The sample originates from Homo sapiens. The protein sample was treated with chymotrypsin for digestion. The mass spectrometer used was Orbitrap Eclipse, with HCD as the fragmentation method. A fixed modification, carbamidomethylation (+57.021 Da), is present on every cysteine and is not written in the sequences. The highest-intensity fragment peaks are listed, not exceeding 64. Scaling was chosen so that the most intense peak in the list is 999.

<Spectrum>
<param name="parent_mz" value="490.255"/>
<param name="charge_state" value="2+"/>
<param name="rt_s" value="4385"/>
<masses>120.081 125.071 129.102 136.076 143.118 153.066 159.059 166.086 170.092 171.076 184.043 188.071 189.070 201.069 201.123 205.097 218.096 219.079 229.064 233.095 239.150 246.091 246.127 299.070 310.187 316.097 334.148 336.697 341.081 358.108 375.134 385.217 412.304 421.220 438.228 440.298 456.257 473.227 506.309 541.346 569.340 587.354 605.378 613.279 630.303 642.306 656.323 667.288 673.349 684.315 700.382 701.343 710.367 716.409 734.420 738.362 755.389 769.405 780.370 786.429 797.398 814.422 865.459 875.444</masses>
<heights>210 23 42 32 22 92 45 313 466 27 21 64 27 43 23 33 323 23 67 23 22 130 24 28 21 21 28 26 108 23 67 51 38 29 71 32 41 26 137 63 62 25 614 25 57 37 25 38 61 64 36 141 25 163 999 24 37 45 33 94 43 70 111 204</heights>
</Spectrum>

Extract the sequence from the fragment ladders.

At charge 2+, a precursor m/z of 490.255 gives a neutral mass of 978.495 Da.

In the y series, reading runs from the C-terminus and begins at water plus a proton (19.018):
y1 166.086: +147.068 = F
y? 506.309: +340.223 = an open gap
y? 605.378: +99.069 = V
y? 734.420: +129.042 = E
y? 865.459: +131.039 = M
Interval from the last y ion to the full peptide (MH+): 114.04 = N

Here is the b series, read from the N-terminus and starting from a proton (1.007):
b2 246.091: +245.084 = a gap that could be M + N
b3 375.134: +129.043 = E
b5 630.303: +255.169 = a gap that could be R + V
b6 701.343: +71.040 = A
b7 814.422: +113.079 = L/I
Last b -> MH+ - H2O (whole peptide): 147.07 = F

Between the cleavages of b 630.303 and y 506.309, by the precursor mass: 156.10 = R

Match = NMEVRAIF, mass (calc.) = 978.496 Da. Caveat: nothing in these steps tells L from I.

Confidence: 0.99
Assigned peaks:
166.086	y1
506.309	y4
605.378	y5
734.420	y6
865.459	y7
246.091	b2
375.134	b3
630.303	b5
701.343	b6
814.422	b7
716.409	y6-H2O
229.064	b2-NH3
358.108	b3-NH3
613.279	b5-NH3
684.315	b6-NH3
797.398	b7-NH3
218.096	a2
673.349	a6
786.429	a7
385.217	internal EVR
440.298	internal VRAI
456.257	internal EVRA
120.081	F immonium